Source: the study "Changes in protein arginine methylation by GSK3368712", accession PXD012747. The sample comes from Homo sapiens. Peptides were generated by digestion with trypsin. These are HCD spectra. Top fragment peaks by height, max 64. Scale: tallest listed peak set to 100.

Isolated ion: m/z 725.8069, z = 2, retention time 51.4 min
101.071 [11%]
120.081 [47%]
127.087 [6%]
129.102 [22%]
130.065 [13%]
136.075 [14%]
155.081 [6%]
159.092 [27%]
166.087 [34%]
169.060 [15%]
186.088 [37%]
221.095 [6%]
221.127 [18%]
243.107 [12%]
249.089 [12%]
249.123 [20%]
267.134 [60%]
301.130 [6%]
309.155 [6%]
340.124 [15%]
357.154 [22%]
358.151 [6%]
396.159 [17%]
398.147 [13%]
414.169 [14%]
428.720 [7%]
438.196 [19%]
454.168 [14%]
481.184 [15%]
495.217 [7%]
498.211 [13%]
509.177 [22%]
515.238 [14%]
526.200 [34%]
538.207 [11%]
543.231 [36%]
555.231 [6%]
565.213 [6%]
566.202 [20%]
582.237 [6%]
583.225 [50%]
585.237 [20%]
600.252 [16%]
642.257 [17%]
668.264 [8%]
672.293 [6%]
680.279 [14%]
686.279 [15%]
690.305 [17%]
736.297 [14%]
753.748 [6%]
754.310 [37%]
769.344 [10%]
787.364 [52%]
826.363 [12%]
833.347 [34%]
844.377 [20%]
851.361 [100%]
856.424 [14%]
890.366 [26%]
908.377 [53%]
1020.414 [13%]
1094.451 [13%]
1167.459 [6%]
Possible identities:
1. GQGNWGPPGGEM(+15.99)TF (confident, 99%)
Formula: C63H87N17O21S
Intensity explained: 76%
Protein: Far upstream element-binding protein 2 (KHSRP, Q92945)
Protein's organism: Homo sapiens
Observed mass: 1449.599 Da
Termini: one end was not made by the enzyme
Matched peaks:
166.087 y1
267.134 y2
414.169 y3
754.310 y7
851.361 y8
908.377 y9
1094.451 y10
186.088 b2
243.107 b3
357.154 b4
543.231 b5
600.252 b6
249.123 y2-18
396.159 y3-18
690.305 y7-64
736.297 y7-18
787.364 y8-64
833.347 y8-18
890.366 y9-18
169.060 b2-17
340.124 b4-17
526.200 b5-17
582.237 b6-18
583.225 b6-17
680.279 b7-17
1020.414 b11-17
1167.459 b12-17
515.238 a5
127.087 internal GP-28
155.081 internal GP
221.095 internal M(+15.99)T-28
249.089 internal M(+15.99)T
301.130 internal NW
309.155 internal GPPG
358.151 internal GNW
438.196 internal PPGGE
585.237 internal PPGGEM(+15.99)
101.071 imm Q
120.081 imm F
159.092 imm W